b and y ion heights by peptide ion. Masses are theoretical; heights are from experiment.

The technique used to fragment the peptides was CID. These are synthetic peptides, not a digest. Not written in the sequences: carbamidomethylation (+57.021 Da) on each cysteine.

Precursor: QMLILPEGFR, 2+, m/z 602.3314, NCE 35
175.119	3	y1
260.106	10	b2
303.156	2	y5^2
322.187	2	y2
359.698	2	y6^2
373.190	20	b3
379.209	25	y3
416.240	1	y7^2
472.782	3	y8^2
486.274	21	b4
508.251	4	y4
538.302	3	y9^2
605.304	13	y5
696.411	1	b6
718.388	100	y6
825.454	1	b7
831.472	34	y7
882.475	1	b8
944.556	25	y8
1029.544	1	b9
1075.597	1	y9

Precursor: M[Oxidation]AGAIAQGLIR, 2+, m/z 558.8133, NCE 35
175.119	4	y1
219.080	17	b2
276.101	13	b3
288.203	12	y2
329.206	1	y6^2
347.138	34	b4
385.748	1	y7^2
401.287	4	y3
421.266	1	y8^2
449.777	1	y9^2
458.309	28	y4
460.222	39	b5
485.296	1	y10^2
531.260	13	b6
586.367	27	y5
657.404	100	y6
659.318	12	b7
716.340	2	b8
770.488	60	y7
829.424	8	b9
841.525	14	y8
898.547	33	y9
942.508	9	b10
969.584	3	y10

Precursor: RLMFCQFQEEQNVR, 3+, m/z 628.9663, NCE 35
194.619	1	y3^2
201.120	1	b3^2
270.192	2	b2
274.187	45	y2
323.169	2	y5^2
354.670	16	b5^2
388.230	35	y3
401.233	23	b3
418.699	13	b6^2
451.720	19	y7^2
492.233	91	b7^2
516.289	52	y4
525.254	32	y8^2
548.301	41	b4
556.262	86	b8^2
589.283	7	y9^2
620.784	75	b9^2
645.331	57	y5
669.299	8	y10^2
685.305	50	b10^2
708.332	16	b5
742.833	20	y11^2
749.334	34	b11^2
774.374	100	y6
806.356	39	b12^2
808.353	4	y12^2
836.391	64	b6
855.890	91	b13^2
864.895	1	y13^2
902.433	57	y7
983.459	21	b7
1049.501	12	y8
1111.518	15	b8
1177.560	1	y9
1240.560	3	b9
1337.590	1	y10
1369.603	1	b10

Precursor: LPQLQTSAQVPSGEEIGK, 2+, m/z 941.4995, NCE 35
317.218	2	y3
339.203	4	b3
446.261	3	y4
452.287	5	b4
458.243	5	y9^2
522.272	1	y10^2
557.791	1	y11^2
575.304	3	y5
580.345	5	b5
601.307	6	y12^2
632.325	3	y6
681.393	11	b6
719.357	5	y7
768.425	7	b7
772.402	3	y15^2
816.410	100	y8
836.431	7	y16^2
839.462	16	b8
884.957	13	y17^2
915.478	47	y9
967.521	10	b9
1043.537	8	y10
1066.589	43	b10
1114.574	13	y11
1163.642	3	b11
1201.606	19	y12
1250.674	6	b12
1302.654	16	y13
1307.695	1	b13
1430.712	11	y14
1436.738	4	b14
1543.796	5	y15
1565.781	3	b15
1671.855	2	y16
1678.865	4	b16
1735.886	3	b17

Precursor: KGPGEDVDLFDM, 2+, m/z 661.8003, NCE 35
265.085	24	y2
283.176	1	b3
340.198	1	b4
342.172	1	b7^2
412.154	10	y3
456.227	3	b9^2
469.241	3	b5
525.238	3	y4
529.761	7	b10^2
584.267	2	b6
587.275	100	b11^2
640.265	4	y5
683.336	10	b7
739.333	1	y6
798.363	10	b8
854.360	1	y7
911.447	45	b9
983.403	1	y8
1040.424	1	y9
1058.515	70	b10
1137.477	1	y10
1173.542	18	b11
1194.498	1	y11

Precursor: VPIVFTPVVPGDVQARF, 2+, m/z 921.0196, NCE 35
310.213	8	b3
322.187	1	y2
393.224	3	y3
409.281	7	b4
445.230	1	y8^2
521.283	1	y4
544.298	1	y10^2
556.349	8	b5
592.825	2	y11^2
620.352	7	y5
643.349	4	y12^2
657.397	16	b6
716.883	1	y13^2
735.378	1	y6
754.450	2	b7
766.417	1	y14^2
792.400	1	y7
838.480	5	b16^2
853.518	9	b8
871.485	6	y16^2
889.453	61	y8
952.587	22	b9
988.521	10	y9
1049.639	1	b10
1087.589	3	y10
1106.661	1	b11
1184.642	100	y11
1221.688	2	b12
1285.690	28	y12
1320.756	1	b13
1432.758	19	y13
1448.815	1	b14
1519.852	1	b15
1531.827	5	y14
1644.911	1	y15

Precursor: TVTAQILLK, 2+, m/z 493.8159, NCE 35
147.113	2	y1
201.123	26	b2
260.197	6	y2
302.171	4	b3
307.715	1	y5^2
343.234	1	y6^2
373.208	3	b4
373.281	3	y3
393.758	7	y7^2
443.292	1	y8^2
486.365	4	y4
501.267	1	b5
614.351	5	b6
614.424	5	y5
685.461	5	y6
727.435	6	b7
786.508	100	y7
840.519	3	b8
885.577	1	y8

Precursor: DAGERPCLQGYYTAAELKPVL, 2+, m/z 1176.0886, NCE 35
328.223	2	y3
373.135	3	b4
456.318	17	y4
529.237	17	b5
542.746	1	b10^2
569.402	11	y5
624.277	7	b11^2
626.289	2	b6
634.350	1	y11^2
698.445	7	y6
705.809	8	b12^2
756.333	15	b13^2
769.482	11	y7
783.432	7	y14^2
786.320	5	b7
791.851	30	b14^2
827.370	52	b15^2
840.519	7	y8
863.448	1	y15^2
891.891	63	b16^2
899.404	17	b8
941.567	6	y9
948.433	47	b17^2
990.025	17	y17^2
1012.481	9	b18^2
1027.463	50	b9
1054.546	8	y18^2
1061.007	42	b19^2
1083.057	12	y19^2
1084.484	16	b10
1104.630	10	y10
1110.541	47	b20^2
1118.575	100	y20^2
1247.547	60	b11
1267.693	2	y11
1324.715	4	y12
1410.611	50	b12
1452.773	3	y13
1511.658	31	b13
1565.857	4	y14
1582.695	45	b14
1653.733	51	b15
1782.775	77	b16
1822.941	7	y16
1895.859	75	b17
1979.042	1	y17

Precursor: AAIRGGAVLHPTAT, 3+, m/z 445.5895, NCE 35
143.081	2	b2
191.103	1	y2
206.637	1	b4^2
235.148	1	b5^2
263.635	1	y5^2
263.658	1	b6^2
292.150	1	y3
299.177	1	b7^2
320.177	1	y6^2
348.711	10	b8^2
369.711	5	y7^2
389.203	3	y4
405.229	7	y8^2
405.253	7	b9^2
412.267	1	b4
433.740	11	y9^2
462.251	1	y10^2
469.288	1	b5
473.783	14	b10^2
522.309	1	b11^2
526.262	3	y5
526.310	3	b6
540.301	2	y11^2
572.833	14	b12^2
596.844	18	y12^2
597.347	24	b7
608.352	100	b13^2
632.362	2	y13^2
639.346	8	y6
696.415	5	b8
738.414	1	y7
809.452	2	y8
809.499	2	b9
923.495	1	y10
946.558	1	b10
1079.596	1	y11

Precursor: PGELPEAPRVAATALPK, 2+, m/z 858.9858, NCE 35
244.166	5	y2
284.124	9	b3
357.250	3	y3
397.208	16	b4
428.287	2	y4
474.251	1	b9^2
494.261	1	b5
512.319	1	y10^2
529.334	1	y5
547.838	3	y11^2
559.304	4	b11^2
594.822	3	b12^2
600.372	1	y6
612.359	1	y12^2
623.304	6	b6
645.346	7	b13^2
660.885	14	y13^2
671.409	2	y7
680.865	18	b14^2
694.341	8	b7
717.427	43	y14^2
737.407	21	b15^2
770.477	2	y8
785.933	4	b16^2
791.393	2	b8
810.459	4	y16^2
926.578	1	y9
947.495	3	b9
1023.631	14	y10
1046.563	3	b10
1094.668	10	y11
1117.600	4	b11
1188.637	5	b12
1223.711	2	y12
1289.685	3	b13
1320.763	27	y13
1360.722	15	b14
1433.848	1	y14
1473.806	100	b15
1570.859	1	b16
1619.911	1	y16

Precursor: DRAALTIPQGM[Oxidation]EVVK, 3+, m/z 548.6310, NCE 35
172.090	1	b3^2
173.128	1	y3^2
207.608	1	b4^2
246.181	1	y2
264.150	1	b5^2
272.135	1	b2
311.167	1	y5^2
314.674	1	b6^2
339.678	1	y6^2
343.172	1	b3
345.250	1	y3
371.216	4	b7^2
414.210	1	b4
419.743	1	b8^2
452.234	100	y8^2
474.292	1	y4
483.772	1	b9^2
508.776	2	y9^2
512.283	1	b10^2
527.294	5	b5
559.300	1	y10^2
585.800	1	b11^2
621.328	1	y5
628.341	6	b6
650.322	1	b12^2
651.360	1	y12^2
678.349	3	y6
699.856	2	b13^2
741.425	38	b7
749.390	5	b14^2
806.408	1	y7
838.478	1	b8
903.460	15	y8
966.537	1	b9
1016.544	1	y9
1023.558	1	b10
1117.592	1	y10
1170.594	1	b11

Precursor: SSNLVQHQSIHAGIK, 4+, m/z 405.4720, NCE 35
147.113	6	y1
159.113	1	y3^2
175.071	9	b2
175.776	1	y5^3
194.631	1	y4^2
260.197	1	y2
263.161	2	y5^2
285.168	1	y8^3
289.114	2	b3
317.218	2	y3
319.703	1	y6^2
330.854	2	y9^3
363.219	2	y7^2
373.540	6	y10^3
383.696	4	b7^2
388.255	8	y4
406.563	1	y11^3
411.211	1	b11^3
427.248	2	y8^2
444.258	24	y12^3
453.897	1	b13^3
482.272	100	y13^3
491.241	3	b9^2
491.592	3	b14^3
495.778	13	y9^2
501.267	2	b5
511.283	24	y14^3
525.314	3	y5
547.783	1	b10^2
559.807	7	y10^2
609.341	26	y11^2
616.313	1	b11^2
629.325	1	b6
638.398	1	y6
651.831	1	b12^2
665.883	2	y12^2
680.342	1	b13^2
725.430	1	y7
736.884	1	b14^2
853.489	1	y8
981.475	1	b9
990.548	1	y9

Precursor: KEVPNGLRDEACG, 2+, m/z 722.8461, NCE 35
236.070	3	y2
258.145	4	b2
307.107	1	y3
313.169	1	b6^2
354.142	1	y6^2
357.213	16	b3
436.150	3	y4
439.195	1	y8^2
447.761	1	b8^2
454.266	1	b4
496.217	1	y9^2
505.275	3	b9^2
544.743	13	y10^2
551.177	1	y5
568.309	2	b5
569.796	5	b10^2
594.277	10	y11^2
605.315	7	b11^2
625.330	1	b6
658.799	1	y12^2
685.330	25	b12^2
707.278	5	y6
738.414	1	b7
820.362	2	y7
877.383	6	y8
894.516	2	b8
991.426	5	y9
1009.543	12	b9
1088.479	100	y10
1138.585	3	b10
1187.547	16	y11
1209.622	5	b11
1316.590	11	y12

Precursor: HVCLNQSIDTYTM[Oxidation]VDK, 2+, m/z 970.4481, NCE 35
361.208	4	y3
397.165	2	b3
508.244	4	y4
510.249	13	b4
534.251	3	b9^2
584.774	7	b10^2
609.291	16	y5
624.292	14	b5
666.306	5	b11^2
716.830	5	b12^2
752.351	21	b6
772.355	11	y6
772.369	11	y13^2
790.348	1	b13^2
839.383	4	b7
852.384	1	y14^2
873.402	34	y7
897.395	7	b15^2
901.919	4	y15^2
952.467	100	b8
988.429	26	y8
1067.494	38	b9
1101.513	13	y9
1168.542	6	b10
1188.545	19	y10
1316.604	9	y11
1331.605	21	b11
1430.647	15	y12
1432.653	6	b12
1543.731	7	y13
1579.688	10	b13
1678.756	6	b14
1703.761	43	y14
1793.783	10	b15
1802.830	5	y15